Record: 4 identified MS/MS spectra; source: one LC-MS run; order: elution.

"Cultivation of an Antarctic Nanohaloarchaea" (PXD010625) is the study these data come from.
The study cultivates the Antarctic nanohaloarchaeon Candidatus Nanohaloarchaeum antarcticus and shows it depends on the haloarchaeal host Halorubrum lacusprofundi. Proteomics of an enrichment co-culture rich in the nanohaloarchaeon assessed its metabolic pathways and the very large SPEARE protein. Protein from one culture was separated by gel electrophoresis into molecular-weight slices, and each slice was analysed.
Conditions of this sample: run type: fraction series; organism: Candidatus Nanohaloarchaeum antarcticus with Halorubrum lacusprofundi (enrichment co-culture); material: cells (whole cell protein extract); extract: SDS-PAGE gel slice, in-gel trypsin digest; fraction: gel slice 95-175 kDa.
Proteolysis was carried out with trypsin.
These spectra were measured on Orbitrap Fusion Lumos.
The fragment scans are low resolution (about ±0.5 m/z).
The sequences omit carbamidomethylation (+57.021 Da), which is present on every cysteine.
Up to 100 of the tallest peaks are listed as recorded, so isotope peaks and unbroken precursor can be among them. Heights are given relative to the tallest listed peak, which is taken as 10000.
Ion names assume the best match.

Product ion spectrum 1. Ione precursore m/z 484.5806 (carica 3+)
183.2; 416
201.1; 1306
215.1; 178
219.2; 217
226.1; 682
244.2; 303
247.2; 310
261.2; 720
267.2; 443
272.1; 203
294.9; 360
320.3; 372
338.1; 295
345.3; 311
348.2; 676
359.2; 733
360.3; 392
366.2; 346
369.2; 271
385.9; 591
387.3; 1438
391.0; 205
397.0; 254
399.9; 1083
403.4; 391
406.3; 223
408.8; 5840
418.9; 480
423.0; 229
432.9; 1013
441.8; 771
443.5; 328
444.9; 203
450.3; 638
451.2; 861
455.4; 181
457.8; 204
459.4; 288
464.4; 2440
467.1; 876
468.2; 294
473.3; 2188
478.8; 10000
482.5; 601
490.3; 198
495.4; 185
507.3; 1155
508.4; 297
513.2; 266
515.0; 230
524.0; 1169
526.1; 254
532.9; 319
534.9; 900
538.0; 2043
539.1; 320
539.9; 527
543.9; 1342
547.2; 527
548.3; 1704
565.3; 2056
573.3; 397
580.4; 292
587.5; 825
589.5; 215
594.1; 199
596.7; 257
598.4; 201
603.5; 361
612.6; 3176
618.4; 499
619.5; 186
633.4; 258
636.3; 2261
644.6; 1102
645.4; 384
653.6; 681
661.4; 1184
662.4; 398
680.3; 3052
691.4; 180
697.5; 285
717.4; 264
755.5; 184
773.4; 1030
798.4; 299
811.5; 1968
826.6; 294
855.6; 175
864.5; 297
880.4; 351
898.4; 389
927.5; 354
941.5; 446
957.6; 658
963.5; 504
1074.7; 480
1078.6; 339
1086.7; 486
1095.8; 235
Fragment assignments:
y2+: 261.2
y4+: 507.3
y5+: 636.3
y6+: 773.4
y6++: 387.3
y8+: 957.6
y9+: 1086.7
y9++: 543.9
y10++: 612.6
b3+: 366.2
b8++: 473.3
y9-H2O++: 534.9
b3-H2O+: 348.2
b5-H2O+: 548.3
b7-H2O++: 399.9
b8-H2O++: 464.4
b9-H2O++: 538.0
b10-H2O++: 587.5
b11-H2O++: 644.6
a2+: 201.1
a3+: 338.1
b7++ or y10+++: 408.8
precursor-H2O+++: 478.8
y4+ isotope: 508.4
Putative peptide: EVHEAIHEFVNK 0.99
PTMs: none
Formula: C65H98N18O20
Theoretical neutral mass: 1450.7205 Da
Precursor neutral mass: 1450.720 Da

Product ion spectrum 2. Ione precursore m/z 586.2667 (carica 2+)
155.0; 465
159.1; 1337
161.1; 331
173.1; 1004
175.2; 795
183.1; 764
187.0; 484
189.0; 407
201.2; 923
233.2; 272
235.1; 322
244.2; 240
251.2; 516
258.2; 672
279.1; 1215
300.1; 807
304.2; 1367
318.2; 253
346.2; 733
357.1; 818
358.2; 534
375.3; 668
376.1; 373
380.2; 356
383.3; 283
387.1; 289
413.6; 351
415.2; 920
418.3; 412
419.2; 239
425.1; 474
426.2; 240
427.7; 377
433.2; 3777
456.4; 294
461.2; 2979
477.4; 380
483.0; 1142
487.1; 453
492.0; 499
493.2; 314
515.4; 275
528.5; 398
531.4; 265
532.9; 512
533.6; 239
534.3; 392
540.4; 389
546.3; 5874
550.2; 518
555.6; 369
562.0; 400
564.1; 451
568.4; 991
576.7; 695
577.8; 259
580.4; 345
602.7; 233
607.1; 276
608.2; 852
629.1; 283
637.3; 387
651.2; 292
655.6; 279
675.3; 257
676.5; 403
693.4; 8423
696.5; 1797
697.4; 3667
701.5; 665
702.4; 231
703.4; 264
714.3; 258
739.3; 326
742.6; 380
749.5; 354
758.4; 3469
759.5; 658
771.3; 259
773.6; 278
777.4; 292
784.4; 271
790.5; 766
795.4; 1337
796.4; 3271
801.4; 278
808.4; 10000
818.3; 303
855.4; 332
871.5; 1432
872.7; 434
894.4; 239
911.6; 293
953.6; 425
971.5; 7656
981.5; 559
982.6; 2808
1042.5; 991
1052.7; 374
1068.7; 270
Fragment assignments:
y1+: 175.2
y2+: 304.2
y3+: 433.2
y4+: 546.3
y5+: 693.4
y6+: 808.4
y7+: 971.5
y8+: 1042.5
b2+: 201.2
b6+: 739.3
y3-H2O+: 415.2
y5-H2O+: 675.3
y6-H2O+: 790.5
b2-H2O+: 183.1
b3-H2O+: 346.2
b4-H2O+: 461.2
b5-H2O+: 608.2
a2+: 173.1
Putative peptide: EAYDFLEER 0.99
PTMs: none
Formula: C52H74N12O19
Theoretical neutral mass: 1170.5193 Da
Precursor neutral mass: 1170.519 Da

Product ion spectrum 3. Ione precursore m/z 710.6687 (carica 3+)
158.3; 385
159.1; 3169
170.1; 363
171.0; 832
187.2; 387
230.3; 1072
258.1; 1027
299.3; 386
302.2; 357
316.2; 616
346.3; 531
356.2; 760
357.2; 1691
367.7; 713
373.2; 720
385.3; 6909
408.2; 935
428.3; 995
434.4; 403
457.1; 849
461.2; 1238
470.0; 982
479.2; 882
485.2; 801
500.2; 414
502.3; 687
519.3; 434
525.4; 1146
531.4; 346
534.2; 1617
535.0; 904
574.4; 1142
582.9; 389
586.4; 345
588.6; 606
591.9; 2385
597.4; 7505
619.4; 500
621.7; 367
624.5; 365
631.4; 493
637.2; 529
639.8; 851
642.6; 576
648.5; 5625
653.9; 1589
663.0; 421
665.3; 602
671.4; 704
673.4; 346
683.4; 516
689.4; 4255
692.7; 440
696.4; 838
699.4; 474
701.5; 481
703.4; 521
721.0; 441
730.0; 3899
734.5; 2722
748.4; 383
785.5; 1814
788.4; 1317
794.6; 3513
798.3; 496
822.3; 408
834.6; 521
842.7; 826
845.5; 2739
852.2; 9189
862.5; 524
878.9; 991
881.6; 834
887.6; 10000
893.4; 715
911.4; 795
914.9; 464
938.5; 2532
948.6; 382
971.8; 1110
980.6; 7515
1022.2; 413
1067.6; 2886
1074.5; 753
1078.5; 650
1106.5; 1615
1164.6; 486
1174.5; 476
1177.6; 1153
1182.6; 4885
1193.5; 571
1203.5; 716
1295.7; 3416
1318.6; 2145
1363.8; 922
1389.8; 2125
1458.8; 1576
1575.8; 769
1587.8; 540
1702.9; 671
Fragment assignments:
y3+: 385.3
y4+: 500.2
y5+: 597.4
y5++: 299.3
y6+: 734.5
y6++: 367.7
y7+: 881.6
y8+: 938.5
y8++: 470.0
y9+: 1067.6
y9++: 534.2
y10+: 1182.6
y10++: 591.9
y11+: 1295.7
y11++: 648.5
y12+: 1458.8
y12++: 730.0
y13+: 1587.8
y13++: 794.6
y14+: 1702.9
y14++: 852.2
y15++: 887.6
y16++: 980.6
b3+: 357.2
b4+: 428.3
b8+: 948.6
y10-H2O++: 582.9
y12-H2O++: 721.0
y13-H2O++: 785.5
b10-H2O+: 1174.5
b5-H2O+ or y9-H2O++: 525.4
y15-NH3++ or y15-H2O++: 878.9
immonium W: 159.1
Putative peptide: AVWADEYLDEGFHPDPLR 0.99
PTMs: none
Formula: C98H136N24O30
Theoretical neutral mass: 2128.9854 Da
Precursor neutral mass: 2128.984 Da

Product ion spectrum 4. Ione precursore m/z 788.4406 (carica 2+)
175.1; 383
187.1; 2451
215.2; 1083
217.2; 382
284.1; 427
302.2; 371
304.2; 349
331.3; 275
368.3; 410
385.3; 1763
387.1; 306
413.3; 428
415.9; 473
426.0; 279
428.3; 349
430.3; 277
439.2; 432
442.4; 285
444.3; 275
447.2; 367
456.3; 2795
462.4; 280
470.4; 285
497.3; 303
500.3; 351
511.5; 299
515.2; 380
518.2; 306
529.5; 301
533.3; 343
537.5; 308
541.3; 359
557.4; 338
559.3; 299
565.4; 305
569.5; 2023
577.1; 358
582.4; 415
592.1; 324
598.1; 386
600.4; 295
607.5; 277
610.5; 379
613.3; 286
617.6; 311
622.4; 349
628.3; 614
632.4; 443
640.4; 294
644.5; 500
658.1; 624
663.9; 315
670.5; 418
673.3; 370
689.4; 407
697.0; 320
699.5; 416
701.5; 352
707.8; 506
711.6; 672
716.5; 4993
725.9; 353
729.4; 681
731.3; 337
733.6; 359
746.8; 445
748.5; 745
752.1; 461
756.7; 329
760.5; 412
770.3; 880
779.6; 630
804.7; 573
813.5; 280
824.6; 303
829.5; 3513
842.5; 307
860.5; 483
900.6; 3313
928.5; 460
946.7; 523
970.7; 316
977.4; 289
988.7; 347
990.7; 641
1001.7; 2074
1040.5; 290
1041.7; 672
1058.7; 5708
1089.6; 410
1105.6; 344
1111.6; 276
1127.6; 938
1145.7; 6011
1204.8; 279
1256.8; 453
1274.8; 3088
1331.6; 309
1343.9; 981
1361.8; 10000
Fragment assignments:
y1+: 175.1
y3+: 385.3
y4+: 456.3
y5+: 569.5
y6+: 716.5
y7+: 829.5
y8+: 900.6
y9+: 1001.7
y10+: 1058.7
y11+: 1145.7
y12+: 1274.8
y13+: 1361.8
b2+: 215.2
b3+: 302.2
b5+: 518.2
b9+: 860.5
y3-NH3+: 368.3
y10-NH3+: 1041.7
y11-H2O+: 1127.6
y13-H2O+: 1343.9
b4-H2O+: 413.3
b5-H2O+: 500.3
b6-H2O+: 557.4
b8-H2O+: 729.4
b9-H2O+: 842.5
a2+: 187.1
Putative peptide: TLSESGTALFIAPLR 0.99
PTMs: none
Formula: C71H118N18O22
Theoretical neutral mass: 1574.8668 Da
Precursor neutral mass: 1574.867 Da